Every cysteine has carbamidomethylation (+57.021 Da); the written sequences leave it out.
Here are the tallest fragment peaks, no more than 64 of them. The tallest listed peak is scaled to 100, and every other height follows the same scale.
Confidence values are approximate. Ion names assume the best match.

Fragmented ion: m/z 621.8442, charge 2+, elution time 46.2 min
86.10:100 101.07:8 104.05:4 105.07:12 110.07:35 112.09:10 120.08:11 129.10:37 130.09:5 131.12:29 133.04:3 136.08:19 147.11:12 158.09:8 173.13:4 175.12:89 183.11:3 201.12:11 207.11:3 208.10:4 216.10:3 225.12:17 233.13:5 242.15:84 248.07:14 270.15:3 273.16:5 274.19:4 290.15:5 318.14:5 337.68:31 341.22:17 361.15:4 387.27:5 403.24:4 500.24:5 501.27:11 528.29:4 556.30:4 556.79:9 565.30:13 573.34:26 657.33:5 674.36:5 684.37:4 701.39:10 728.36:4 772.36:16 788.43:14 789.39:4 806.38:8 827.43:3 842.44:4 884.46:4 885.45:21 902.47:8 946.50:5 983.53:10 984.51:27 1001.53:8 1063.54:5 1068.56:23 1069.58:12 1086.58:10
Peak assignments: y1 +R = 175.12 | y2 +D = 290.15 | y5 +EVR = 674.36 | y5 2+ = 337.68 | y6 +D = 789.39 | y7 +L = 902.47 | y8 +V = 1001.53 | y8 2+ = 501.27 | y9 2+ +Q = 565.30 | b2 +LQ = 242.15 | b3 +V = 341.22 | b9 = 1068.56 | y1-NH3 = 158.09 | y4-NH3 = 528.29 | y5-NH3 = 657.33 | y6-NH3 = 772.36 | y7-H2O = 884.46 | y7-NH3 = 885.45 | y8-H2O = 983.53 | y8-NH3 = 984.51 | y9-H2O 2+ = 556.30 | y9-NH3 2+ = 556.79 | b2-NH3 = 225.12 | int. DEVR = 500.24 | Imm-L/I = 86.10 | Imm-Q = 101.07 | Imm-R-NH3 = 112.09
Possible identities:
- LQVLDEVRDR (prob. 0.99)
Calculated monoisotopic mass: 1241.6728 Da; Backbone bonds with an ion: 7 of 9; Protein: VWFD domain-containing protein (DPMN_083580, A0A9D3YA56); Location: 266-275; Order not shown by the fragments: E6-R8

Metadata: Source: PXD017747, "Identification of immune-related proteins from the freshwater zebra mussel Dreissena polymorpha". Sample source (organism): Dreissena polymorpha. Enzyme used for proteolysis: trypsin. What were the spectra measured on? Q Exactive HF.